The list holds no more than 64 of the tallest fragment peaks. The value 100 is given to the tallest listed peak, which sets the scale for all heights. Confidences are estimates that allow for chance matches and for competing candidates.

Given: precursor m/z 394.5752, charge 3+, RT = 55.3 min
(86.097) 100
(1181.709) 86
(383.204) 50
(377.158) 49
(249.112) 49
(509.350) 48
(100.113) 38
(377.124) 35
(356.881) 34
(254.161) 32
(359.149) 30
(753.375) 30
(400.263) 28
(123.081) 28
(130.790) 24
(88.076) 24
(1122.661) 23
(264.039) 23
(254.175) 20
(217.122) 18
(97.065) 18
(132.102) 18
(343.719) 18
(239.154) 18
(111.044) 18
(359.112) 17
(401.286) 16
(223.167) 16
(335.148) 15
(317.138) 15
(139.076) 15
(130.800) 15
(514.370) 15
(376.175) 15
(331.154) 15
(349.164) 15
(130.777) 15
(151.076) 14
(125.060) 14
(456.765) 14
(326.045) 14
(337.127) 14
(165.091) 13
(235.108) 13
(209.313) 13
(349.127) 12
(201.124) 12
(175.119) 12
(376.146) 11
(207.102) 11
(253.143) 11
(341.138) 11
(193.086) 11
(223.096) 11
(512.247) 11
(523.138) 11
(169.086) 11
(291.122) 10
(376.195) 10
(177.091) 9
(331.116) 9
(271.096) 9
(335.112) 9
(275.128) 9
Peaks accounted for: 86.097 L/I immonium; 1181.709 parent; 383.204 b3; 254.161 b2; 400.263 y6(2+); 132.102 y1; 401.286 y3; 514.370 y4; 512.247 b4
Sequences that fit:
- RPEERLIRL: moderate, 65%
- RPEELRLRI: very weak, 30%
The fragments do not clearly separate these candidates.

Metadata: This sample is of Homo sapiens origin. Sample details: material: leukemic blasts; clinical group: acute myeloid leukemia; extract: MHC class I peptides. Enzyme field: none; sample not digested. Instrument = Q Exactive HF.